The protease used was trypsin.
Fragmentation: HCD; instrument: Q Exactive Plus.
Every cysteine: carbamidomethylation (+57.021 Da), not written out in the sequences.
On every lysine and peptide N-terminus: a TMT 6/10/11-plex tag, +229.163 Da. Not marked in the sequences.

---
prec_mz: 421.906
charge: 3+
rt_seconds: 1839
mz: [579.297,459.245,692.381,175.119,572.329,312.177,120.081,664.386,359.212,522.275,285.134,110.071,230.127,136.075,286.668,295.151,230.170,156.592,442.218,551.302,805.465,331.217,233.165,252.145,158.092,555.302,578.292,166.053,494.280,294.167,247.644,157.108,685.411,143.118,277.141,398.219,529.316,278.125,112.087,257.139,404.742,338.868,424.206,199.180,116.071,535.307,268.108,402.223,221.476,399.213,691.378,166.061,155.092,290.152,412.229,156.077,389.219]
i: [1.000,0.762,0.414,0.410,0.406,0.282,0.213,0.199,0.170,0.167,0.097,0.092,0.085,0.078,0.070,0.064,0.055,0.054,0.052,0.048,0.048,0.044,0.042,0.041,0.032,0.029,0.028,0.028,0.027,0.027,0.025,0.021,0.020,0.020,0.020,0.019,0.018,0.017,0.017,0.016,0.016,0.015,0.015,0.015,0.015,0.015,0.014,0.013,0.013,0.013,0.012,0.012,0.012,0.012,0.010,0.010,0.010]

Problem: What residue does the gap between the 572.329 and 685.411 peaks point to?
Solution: The gap comes to 113.082. The residue that fits is leucine or isoleucine (L/I), residue mass 113.084.

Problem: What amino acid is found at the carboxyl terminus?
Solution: Arginine, symbol R.

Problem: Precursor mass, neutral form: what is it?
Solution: That works out to 1262.696 Da: (m/z − 1.00728) × 3.

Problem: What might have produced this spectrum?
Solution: EYGIIFHR
Conf.: near certain

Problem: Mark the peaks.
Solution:
110.071,imm. H
112.087,imm. R-17
120.081,imm. F
136.075,imm. Y
156.592,y2^2
157.108,y1-18
158.092,y1-17
175.119,y1
230.127,y3^2
230.170,whole tag
257.139,internal FH-28
285.134,internal FH
286.668,y4^2
294.167,y2-18
295.151,y2-17
312.177,y2
331.217,a1
359.212,b1
398.219,internal IFH
442.218,y3-17
459.245,y3
494.280,a2
522.275,b2
551.302,a3
555.302,y4-17
572.329,y4
579.297,b3
664.386,a4
685.411,y5
692.381,b4
805.465,b5

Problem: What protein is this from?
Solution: Uncharacterized protein (E8L03_15310, A0ABX6NHV0), residues 298 to 305.